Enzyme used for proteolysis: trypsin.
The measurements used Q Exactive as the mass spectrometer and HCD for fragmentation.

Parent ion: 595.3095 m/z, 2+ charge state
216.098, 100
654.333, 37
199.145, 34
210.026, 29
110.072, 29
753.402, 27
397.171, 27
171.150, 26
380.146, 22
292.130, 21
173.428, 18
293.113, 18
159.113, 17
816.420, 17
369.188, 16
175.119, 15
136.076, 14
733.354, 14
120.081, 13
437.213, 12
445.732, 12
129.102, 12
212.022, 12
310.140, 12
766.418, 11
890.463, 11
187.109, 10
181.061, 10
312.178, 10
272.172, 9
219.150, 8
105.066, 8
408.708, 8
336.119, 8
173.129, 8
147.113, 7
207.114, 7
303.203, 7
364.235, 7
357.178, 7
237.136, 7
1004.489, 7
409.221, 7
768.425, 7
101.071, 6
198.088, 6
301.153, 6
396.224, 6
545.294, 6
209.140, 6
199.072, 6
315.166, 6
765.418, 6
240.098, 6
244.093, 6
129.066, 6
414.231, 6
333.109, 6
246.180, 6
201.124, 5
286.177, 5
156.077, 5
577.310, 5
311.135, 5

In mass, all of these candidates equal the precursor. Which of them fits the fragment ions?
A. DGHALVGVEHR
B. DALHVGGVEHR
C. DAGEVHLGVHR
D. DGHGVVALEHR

Candidate B. b and y ions matched to peaks: 2 for A, 7 for B, 3 for C and 2 for D.

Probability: 99%
Explained peaks: 654.333 (y6), 110.072 (imm. H), 753.402 (y7), 175.119 (y1), 437.213 (b4), 445.732 (y8 2+), 890.463 (y8), 312.178 (y2), 409.221 (a4)